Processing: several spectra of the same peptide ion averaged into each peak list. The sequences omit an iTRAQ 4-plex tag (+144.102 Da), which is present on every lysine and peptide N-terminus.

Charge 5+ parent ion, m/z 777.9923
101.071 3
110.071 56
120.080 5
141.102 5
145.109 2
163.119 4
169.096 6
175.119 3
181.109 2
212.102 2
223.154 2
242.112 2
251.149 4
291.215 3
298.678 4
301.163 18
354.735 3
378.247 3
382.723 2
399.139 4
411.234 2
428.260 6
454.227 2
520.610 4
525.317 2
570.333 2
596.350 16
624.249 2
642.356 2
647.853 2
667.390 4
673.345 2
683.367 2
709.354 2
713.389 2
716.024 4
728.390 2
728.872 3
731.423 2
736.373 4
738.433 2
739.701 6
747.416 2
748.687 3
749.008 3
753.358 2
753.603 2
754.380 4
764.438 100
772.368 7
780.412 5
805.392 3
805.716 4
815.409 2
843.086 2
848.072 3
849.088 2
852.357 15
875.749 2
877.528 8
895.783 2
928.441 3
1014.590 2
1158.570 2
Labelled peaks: 175.119 -> y(1) +R, 428.260 -> y(4) +PVG, 596.350 -> y(6) +PA, 298.678 -> y(6)^2, 667.390 -> y(7) +A, 764.438 -> y(8) +P, 382.723 -> y(8)^2, 877.528 -> y(9) +L, 1014.590 -> y(10) +H, 399.139 -> b(2) +SS(+79.97), 624.249 -> b(4) +PQ, 852.357 -> b(6) +LD, 928.441 -> b(13)^2, 748.687 -> b(16)^3 +MEQ, 772.368 -> b(17)^3 +A, 805.392 -> b(18)^3 +V, 848.072 -> b(19)^3 +Q, 411.234 -> y(4)-NH3, 747.416 -> y(8)-NH3, 728.390 -> y(15)-NH3^2, 301.163 -> b(2)-H3PO4, 754.380 -> b(6)-H3PO4, 780.412 -> b(11)-H3PO4^2, 1158.570 -> b(18)-H3PO4^2, 141.102 -> int. PA-CO, 169.096 -> int. PA, 223.154 -> int. HL-CO, 251.149 -> int. HL, 454.227 -> int. PQLD, 101.071 -> imm(Q), 110.071 -> imm(H), 145.109 -> tag ion, 805.716 -> b(18)^3 M+1
Rank 1: SS(+79.97)PQLDPLRKS(+79.97)PTMEQAVQTASAHLPAPAPVGR
How sure: more likely than not
Other contenders: S(+79.97)SPQLDPLRKS(+79.97)PTMEQAVQTASAHLPAPAPVGR [less likely]
These differ only in where the modification sits.
Protein match: Protein LSM14 homolog A (Lsm14a, Q8K2F8)
Protein positions: 182-214

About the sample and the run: Material from Mus musculus was analysed. MS/MS fragmentation: HCD.